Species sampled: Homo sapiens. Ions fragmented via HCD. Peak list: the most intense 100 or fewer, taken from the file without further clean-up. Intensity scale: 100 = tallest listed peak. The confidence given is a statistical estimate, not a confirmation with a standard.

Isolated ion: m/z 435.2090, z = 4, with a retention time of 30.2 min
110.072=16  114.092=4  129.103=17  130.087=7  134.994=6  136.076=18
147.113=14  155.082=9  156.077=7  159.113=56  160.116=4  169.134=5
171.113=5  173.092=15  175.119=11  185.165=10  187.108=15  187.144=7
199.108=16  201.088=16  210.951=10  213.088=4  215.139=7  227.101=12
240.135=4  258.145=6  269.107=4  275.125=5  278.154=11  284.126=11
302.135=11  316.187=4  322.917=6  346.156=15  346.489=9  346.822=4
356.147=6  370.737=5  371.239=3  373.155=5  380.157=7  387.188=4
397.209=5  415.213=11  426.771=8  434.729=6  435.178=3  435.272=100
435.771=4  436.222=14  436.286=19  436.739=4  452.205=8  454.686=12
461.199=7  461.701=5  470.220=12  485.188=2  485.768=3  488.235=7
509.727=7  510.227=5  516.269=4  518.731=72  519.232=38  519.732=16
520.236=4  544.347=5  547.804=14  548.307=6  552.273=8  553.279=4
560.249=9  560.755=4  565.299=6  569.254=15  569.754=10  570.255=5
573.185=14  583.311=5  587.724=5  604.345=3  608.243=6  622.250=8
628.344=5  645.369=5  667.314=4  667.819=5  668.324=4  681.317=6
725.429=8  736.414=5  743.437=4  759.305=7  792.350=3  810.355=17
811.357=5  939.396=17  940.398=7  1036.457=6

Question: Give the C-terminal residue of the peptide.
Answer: That is lysine (K).

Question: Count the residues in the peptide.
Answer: Residues: 15.

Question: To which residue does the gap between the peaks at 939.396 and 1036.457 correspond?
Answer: The gap is 97.061, which matches proline (P), residue mass 97.053.

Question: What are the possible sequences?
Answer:
1. SVAETLTPEEEHHMK 0.99

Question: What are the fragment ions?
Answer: imm(H) = 110.072; y1-H2O = 129.103; y1-NH3 = 130.087; y1 = 147.113; a2 = 159.113; a2 13C = 160.116; int(VA) = 171.113; int(AE-CO) = 173.092; b2 = 187.108; int(TL-CO) = 187.144; int(TP) = 199.108; int(AE) = 201.088; int(TL) = 215.139; int(PE) = 227.101; b3-H2O = 240.135; b3 = 258.145; int(HM) = 269.107; int(HH) = 275.125; y2 = 278.154; int(AET-H2O) = 284.126; int(AET) = 302.135; int(TLT) = 316.187; y8+++ = 346.156; y8+++ 13C = 346.489; y8+++ 13C2 = 346.822; int(PEE) = 356.147; b4 = 387.188; y3 = 415.213; y7-H2O++ = 461.199; y7-H2O++ 13C = 461.701; b5-H2O = 470.220; int(PEEE) = 485.188; b5 = 488.235; y8-H2O++ = 509.727; y8-H2O++ 13C = 510.227; y8++ = 518.731; y8++ 13C = 519.232; y8++ 13C2 = 519.732; y8++ 13C3 = 520.236; y4 = 552.273; y4 13C = 553.279; y9-H2O++ = 560.249; y9-H2O++ 13C = 560.755; y9++ = 569.254; y9++ 13C = 569.754; y9++ 13C2 = 570.255; b6-H2O = 583.311; int(PEEEH) = 622.250; y11-H2O++ = 667.314; y11-H2O++ 13C = 667.819; y11-H2O++ 13C2 = 668.324; y5 = 681.317; int(PEEEHH) = 759.305; y6-H2O = 792.350; y6 = 810.355; y6 13C = 811.357; y7 = 939.396; y7 13C = 940.398; y8 = 1036.457

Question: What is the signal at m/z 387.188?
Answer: The peak at m/z 387.188 is b4: the first 4 residues (SVAE), charge 1+.

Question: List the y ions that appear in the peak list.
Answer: y1, y2, y3, y4, y5, y6, y7, y8 and y9.

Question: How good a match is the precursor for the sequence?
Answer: m/z calculated: 435.2083. Resulting error: +1.7 ppm.